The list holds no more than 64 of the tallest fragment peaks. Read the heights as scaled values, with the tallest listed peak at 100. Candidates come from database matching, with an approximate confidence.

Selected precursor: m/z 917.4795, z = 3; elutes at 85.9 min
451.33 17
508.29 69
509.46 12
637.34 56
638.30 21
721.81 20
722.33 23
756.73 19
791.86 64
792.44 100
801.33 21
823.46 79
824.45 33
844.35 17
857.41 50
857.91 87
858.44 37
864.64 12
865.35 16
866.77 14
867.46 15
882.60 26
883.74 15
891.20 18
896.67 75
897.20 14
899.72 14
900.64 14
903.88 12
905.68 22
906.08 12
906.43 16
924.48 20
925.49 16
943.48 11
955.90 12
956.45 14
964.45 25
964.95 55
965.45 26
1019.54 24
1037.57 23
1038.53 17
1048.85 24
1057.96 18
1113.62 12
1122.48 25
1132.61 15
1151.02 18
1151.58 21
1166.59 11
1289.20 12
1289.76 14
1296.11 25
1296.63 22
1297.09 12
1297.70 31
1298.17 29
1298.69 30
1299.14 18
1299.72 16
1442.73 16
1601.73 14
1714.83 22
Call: (+304.21)-TTTGTDFDLDASAILTN(+0.98)AEGK(+304.21)
P(correct): 0.85
Alternatives: other, 0.15
Elemental formula: C106[13C]14H194N24[15N]4O44
Matched intensity: 42%
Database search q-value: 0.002
From protein: Tellurium resistance protein TerD (KY5_2444c, A0A291Q782)
Location: 33-53
Observed mass: 2749.417 Da
Annotation:
mz,ion
857.91,b14²⁺
823.46,y5
508.29,y2
791.86,b13-H2O²⁺
637.34,y3
964.95,b16²⁺
824.45,y5 M+1
1122.48,y19²⁺ or b19²⁺
1019.54,y7-H2O
1037.57,y7
722.33,b11²⁺
801.33,b13²⁺
638.30,y3 M+1
924.48,y6
1057.96,b18²⁺
1038.53,y7 M+1
451.33,y1
1442.73,b11
1132.61,y8-H2O
509.46,y2 M+1

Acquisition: Species sampled: Streptomyces formicae. Recorded for this sample: material: whole-cell biomass; medium: SFM agar; time: 5 days growth. The digestion used trypsin. Spectra from Orbitrap Eclipse, fragmentation method CID. Low-resolution MS/MS; allow 0.5 m/z on fragment masses.